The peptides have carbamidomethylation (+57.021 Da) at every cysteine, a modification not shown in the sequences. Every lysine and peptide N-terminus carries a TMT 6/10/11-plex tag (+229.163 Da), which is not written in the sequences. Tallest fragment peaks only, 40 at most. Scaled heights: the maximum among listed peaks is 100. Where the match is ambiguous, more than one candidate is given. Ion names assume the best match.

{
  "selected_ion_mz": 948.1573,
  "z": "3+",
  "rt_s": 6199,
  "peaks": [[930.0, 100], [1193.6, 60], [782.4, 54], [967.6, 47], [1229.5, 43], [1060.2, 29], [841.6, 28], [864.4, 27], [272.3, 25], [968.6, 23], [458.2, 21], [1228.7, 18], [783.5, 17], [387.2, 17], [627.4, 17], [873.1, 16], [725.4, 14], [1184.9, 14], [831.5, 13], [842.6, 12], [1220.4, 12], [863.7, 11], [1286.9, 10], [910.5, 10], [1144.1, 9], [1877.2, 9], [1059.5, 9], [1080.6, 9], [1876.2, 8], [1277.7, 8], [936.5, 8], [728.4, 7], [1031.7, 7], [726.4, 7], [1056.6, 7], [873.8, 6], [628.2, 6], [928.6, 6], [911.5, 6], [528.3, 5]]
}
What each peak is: 930.0 is b15-H2O++ or b15-NH3++, 782.4 is y8, 967.6 is y10, 841.6 is b6, 272.3 is y2, 968.6 is y10 M+1, 458.2 is y4, 1228.7 is b22++, 783.5 is y8 M+1, 387.2 is y3, 627.4 is b4, 873.1 is b14-H2O++, 725.4 is y7, 831.5 is b13++, 842.6 is b6 M+1, 910.5 is y9, 1877.2 is b15 M+1, 1059.5 is b18++, 1080.6 is y11, 1876.2 is b15, 728.4 is b5, 726.4 is y7 M+1, 1056.6 is b8, 928.6 is b7, 528.3 is b3
Proposed peptides: {"VQAVTLSQQCTDTTIGQGPAVADPR": "very high"}
Molecular formula: C116[13C]4H201N34[15N]O42S
Calculated mass: 2841.4494 Da
Share of listed intensity explained: 66%
Cleavages seen: 15 of 24
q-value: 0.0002
Source protein: F-box domain-containing protein (PAPYR_3496, A0ABQ8UMQ5)
Measured neutral mass: 2841.450 Da

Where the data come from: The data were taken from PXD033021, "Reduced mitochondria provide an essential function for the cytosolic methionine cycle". Sample organism: Paratrimastix pyriformis. Recorded for this sample: material: cells; tmt channels: differential centrifugation subcellular fractions (LOPIT). Digestion of the proteins employed trypsin. Spectra from Orbitrap Fusion, fragmentation method CID. Fragments were measured at unit resolution, so match them within 0.5 m/z.